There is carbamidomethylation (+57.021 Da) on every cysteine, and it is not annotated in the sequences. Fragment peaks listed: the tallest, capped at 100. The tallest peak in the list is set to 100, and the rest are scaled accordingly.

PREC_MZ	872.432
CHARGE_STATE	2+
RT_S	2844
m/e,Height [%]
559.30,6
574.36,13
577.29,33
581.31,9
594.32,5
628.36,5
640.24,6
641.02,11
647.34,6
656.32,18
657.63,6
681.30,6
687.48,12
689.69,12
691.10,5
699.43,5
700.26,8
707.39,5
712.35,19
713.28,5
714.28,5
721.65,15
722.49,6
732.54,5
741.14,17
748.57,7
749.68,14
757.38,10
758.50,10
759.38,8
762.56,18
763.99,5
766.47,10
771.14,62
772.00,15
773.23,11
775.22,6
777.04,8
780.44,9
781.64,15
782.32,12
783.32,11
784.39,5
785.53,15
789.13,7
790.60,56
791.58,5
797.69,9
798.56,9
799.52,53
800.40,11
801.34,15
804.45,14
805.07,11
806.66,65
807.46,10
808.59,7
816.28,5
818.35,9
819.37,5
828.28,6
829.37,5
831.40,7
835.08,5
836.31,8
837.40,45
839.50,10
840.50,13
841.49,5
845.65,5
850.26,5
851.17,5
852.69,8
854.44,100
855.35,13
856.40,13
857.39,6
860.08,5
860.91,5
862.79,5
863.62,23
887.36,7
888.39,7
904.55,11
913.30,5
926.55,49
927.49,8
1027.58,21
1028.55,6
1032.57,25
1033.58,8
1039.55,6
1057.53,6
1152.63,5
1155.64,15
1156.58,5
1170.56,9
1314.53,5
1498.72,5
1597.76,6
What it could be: {"SDGNSQGATPAAIEKAVQ": "near certain"}
Elemental formula: C71H118N22O29 | Calculated mass: 1742.8435 Da | Matched intensity: 23% | Backbone bonds with an ion: 8 of 17 | Neutral mass: 1742.849 Da | Peptide ends: one end was not made by the enzyme
Peaks accounted for:
574.36 y5
628.36 b7-H2O
687.48 y6
700.26 b8-NH3
758.50 y7
799.52 b17 2+
801.34 b9-NH3
818.35 b9
819.37 b9 13C
863.62 p-H2O 2+
887.36 a10
926.55 y9
927.49 y9 13C
1027.58 y10
1028.55 y10 13C
1039.55 b12-H2O
1057.53 b12
1152.63 b13-H2O
1155.64 y12
1156.58 y12 13C
1170.56 b13
1498.72 b16
1597.76 b17

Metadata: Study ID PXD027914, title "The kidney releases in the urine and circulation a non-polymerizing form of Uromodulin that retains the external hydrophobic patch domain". The sample was sourced from Homo sapiens. The sample: method: Orbitrap Fusion Lumos, chymotrypsin digest, CID. The proteins were cleaved with chymotrypsin. Fragmentation mode: CID. Fragment masses are of low resolution, good to about 0.5 m/z.